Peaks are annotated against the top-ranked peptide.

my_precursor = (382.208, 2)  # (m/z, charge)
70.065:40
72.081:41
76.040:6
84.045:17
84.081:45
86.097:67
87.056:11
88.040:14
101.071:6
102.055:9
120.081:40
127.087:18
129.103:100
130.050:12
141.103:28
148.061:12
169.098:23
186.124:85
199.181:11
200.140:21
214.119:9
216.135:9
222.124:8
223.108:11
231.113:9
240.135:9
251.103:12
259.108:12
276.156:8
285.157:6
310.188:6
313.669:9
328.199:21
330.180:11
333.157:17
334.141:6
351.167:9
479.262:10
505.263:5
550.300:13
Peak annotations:
Imm-V	72.081
y1	76.040
Imm-Q-NH3	84.045
Imm-K-NH3	84.081
a1	87.056
Imm-Q	101.071
Imm-F	120.081
a2	186.124
b2	214.119
y2	223.108
y4^2	240.135
b3	285.157
int(AKQ)	328.199
y3-H2O	333.157
y3-NH3	334.141
y3	351.167
y4	479.262
y5	550.300
Interpretation: NVAKQFG
Probability: 85%
Elemental formula: C34H54N10O10; Matched intensity: 45%

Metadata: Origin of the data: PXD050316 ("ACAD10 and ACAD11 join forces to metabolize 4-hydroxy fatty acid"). Source species: Homo sapiens. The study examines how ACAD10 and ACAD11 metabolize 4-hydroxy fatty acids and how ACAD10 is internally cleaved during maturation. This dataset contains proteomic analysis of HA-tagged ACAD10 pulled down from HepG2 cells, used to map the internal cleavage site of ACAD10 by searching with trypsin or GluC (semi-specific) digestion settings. Sample details: material: cell lysate affinity pull-down; extract: anti-HA pull-down. Proteolysis: Glu-C. The mass spectrometer used was Orbitrap Fusion Lumos, with HCD as the fragmentation method.